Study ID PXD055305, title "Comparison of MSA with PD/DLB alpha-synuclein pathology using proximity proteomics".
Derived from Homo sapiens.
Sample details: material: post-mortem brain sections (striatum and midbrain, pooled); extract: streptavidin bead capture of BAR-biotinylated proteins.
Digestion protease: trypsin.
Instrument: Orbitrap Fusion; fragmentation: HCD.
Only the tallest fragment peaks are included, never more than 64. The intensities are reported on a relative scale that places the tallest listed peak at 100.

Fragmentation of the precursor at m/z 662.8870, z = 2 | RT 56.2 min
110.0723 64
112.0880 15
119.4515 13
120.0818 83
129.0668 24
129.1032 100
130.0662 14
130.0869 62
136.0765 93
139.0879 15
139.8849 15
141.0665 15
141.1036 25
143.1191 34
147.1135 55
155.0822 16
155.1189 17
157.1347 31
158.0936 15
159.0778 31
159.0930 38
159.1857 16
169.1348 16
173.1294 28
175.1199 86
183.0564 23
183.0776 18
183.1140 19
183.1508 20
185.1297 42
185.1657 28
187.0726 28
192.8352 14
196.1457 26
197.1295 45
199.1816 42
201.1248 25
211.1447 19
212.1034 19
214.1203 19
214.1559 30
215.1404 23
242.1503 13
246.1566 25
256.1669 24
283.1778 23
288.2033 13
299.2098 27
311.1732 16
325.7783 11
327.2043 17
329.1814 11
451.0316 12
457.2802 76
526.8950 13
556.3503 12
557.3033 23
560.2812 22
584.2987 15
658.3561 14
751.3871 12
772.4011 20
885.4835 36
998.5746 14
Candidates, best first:
#1 IAAAILNTPD[Carbamidomethyl]LR - 75%
Measured neutral mass: 1323.759 Da
Fragment ions: immonium R-17 (112.09), a2 (157.13), y1-17 (158.09), y1 (175.12), b2 (185.13), b3 (256.17), y2 (288.20), a4 (299.21), b4 (327.20), y4 (557.30), y5 (658.36), y6 (772.40), y7 (885.48), y8 (998.57)